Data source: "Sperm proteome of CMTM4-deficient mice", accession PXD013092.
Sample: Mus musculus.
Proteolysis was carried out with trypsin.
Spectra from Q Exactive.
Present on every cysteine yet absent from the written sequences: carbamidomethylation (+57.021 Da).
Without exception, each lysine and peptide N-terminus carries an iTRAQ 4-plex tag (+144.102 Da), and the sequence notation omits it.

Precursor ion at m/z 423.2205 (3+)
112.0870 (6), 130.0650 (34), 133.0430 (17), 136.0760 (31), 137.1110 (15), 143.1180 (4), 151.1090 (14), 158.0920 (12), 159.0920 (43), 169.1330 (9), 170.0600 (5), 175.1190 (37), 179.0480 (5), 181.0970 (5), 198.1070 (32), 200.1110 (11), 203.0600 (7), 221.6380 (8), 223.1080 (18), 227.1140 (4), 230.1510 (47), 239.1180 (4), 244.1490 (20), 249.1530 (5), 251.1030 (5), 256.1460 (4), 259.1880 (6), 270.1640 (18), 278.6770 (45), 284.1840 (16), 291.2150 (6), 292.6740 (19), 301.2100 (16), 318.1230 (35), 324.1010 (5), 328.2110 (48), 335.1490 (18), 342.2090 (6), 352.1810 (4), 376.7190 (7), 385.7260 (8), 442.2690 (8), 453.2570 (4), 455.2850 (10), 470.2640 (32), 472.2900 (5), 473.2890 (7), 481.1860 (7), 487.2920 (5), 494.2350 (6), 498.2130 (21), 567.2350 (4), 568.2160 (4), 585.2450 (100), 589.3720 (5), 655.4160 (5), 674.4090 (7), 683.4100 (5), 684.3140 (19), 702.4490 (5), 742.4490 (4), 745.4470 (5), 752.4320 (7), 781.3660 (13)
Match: RWPVSYCR, 99%
Monoisotopic mass: 1266.6413 Da
Share of listed intensity explained: 57%
Bonds covered: 7 of 7
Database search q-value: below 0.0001
Source protein: Saccharopine dehydrogenase-like oxidoreductase (Sccpdh, Q8R127)
Protein's organism: Mus musculus
Observed mass: 1266.640 Da
Order not fixed by the main ion series: none
Ions assigned: 112.0870 -> immonium R-NH3 | 133.0430 -> immonium C(cam) | 136.0760 -> immonium Y | 151.1090 -> b1²⁺ | 158.0920 -> y1-NH3 | 159.0920 -> immonium W | 175.1190 -> y1 | 223.1080 -> int. SY-CO | 244.1490 -> b2²⁺ | 251.1030 -> int. SY | 292.6740 -> b3²⁺ | 301.2100 -> b1 | 318.1230 -> y2-NH3 | 324.1010 -> int. YC | 335.1490 -> y2 | 342.2090 -> b4²⁺ | 376.7190 -> b5-H2O²⁺ | 385.7260 -> b5²⁺ | 470.2640 -> b2-NH3 | 481.1860 -> y3-NH3 | 487.2920 -> b2 | 498.2130 -> y3 | 567.2350 -> y4-H2O | 568.2160 -> y4-NH3 | 585.2450 -> y4 | 655.4160 -> a4 | 683.4100 -> b4 | 684.3140 -> y5 | 752.4320 -> b5-H2O | 781.3660 -> y6